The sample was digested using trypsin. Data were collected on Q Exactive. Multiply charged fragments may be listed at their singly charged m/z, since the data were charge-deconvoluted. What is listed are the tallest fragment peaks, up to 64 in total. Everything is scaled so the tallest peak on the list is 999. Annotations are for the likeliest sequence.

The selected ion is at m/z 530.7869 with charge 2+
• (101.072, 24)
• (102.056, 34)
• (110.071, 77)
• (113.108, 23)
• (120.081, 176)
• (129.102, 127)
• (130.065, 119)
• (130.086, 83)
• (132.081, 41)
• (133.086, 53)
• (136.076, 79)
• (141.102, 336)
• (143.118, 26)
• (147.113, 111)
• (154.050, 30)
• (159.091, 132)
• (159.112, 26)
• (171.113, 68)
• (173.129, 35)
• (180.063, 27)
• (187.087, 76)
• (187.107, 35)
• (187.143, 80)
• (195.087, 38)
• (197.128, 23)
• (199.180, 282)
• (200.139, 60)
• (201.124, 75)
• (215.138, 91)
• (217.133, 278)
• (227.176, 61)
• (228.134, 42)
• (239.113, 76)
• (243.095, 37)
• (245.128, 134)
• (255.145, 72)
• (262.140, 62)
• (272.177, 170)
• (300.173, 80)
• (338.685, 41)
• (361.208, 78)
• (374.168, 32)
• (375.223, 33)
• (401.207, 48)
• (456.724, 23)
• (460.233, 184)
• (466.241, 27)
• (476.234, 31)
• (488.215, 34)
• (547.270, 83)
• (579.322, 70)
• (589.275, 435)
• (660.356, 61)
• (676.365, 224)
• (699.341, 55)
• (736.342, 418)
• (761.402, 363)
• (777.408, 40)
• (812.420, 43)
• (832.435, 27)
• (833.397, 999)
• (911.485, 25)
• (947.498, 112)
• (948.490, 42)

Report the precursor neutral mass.
Multiplying (m/z − 1.00728) by 2 gives a neutral mass of 1059.559 Da.

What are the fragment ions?
y1-H2O: 129.10
y1-NH3: 130.09
y1: 147.11
imm. W: 159.09
y2: 262.14
a2: 272.18
b2: 300.17
y3: 361.21
y4: 476.23
y5: 547.27
y6: 660.36
y7: 761.40

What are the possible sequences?
IWTLADVDK
Probability: 99%

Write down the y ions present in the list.
y1, y2, y3, y4, y5, y6 and y7.